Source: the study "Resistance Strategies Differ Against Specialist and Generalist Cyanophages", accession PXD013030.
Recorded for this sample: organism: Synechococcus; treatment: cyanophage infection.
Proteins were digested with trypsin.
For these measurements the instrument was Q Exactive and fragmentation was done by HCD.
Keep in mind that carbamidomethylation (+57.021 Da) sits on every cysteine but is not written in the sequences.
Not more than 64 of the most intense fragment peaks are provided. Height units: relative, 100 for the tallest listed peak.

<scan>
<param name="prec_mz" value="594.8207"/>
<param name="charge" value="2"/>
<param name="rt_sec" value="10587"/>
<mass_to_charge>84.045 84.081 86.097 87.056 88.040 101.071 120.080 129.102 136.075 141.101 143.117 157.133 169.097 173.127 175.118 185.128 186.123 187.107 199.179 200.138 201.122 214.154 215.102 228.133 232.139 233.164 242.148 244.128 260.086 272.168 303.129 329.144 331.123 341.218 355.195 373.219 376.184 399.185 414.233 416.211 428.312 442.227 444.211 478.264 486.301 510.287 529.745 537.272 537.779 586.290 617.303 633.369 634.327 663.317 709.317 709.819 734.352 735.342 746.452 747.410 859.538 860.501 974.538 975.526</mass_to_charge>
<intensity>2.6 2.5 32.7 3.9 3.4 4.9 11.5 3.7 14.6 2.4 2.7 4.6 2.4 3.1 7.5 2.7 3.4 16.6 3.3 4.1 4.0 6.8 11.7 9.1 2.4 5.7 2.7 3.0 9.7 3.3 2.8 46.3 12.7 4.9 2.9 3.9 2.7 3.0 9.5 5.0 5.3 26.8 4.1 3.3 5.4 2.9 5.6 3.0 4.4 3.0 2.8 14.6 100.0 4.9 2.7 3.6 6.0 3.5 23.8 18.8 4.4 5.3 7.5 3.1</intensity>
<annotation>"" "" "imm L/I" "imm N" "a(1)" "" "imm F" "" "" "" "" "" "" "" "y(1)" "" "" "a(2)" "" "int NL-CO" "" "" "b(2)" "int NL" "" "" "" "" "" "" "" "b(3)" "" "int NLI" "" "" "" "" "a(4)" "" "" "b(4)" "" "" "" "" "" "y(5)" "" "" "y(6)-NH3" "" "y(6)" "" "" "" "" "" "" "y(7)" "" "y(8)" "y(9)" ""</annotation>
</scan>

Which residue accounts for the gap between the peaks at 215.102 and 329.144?
The difference is 114.042, which corresponds to asparagine (N), residue mass 114.043.

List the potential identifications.
DVNLIPFSGAR
Probability correct: 99%

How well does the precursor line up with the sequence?
The mass error is -2.5 ppm, as the calculated m/z is 594.8222.

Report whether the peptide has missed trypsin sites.
No site was missed.

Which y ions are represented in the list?
y1, y5, y6, y7, y8 and y9.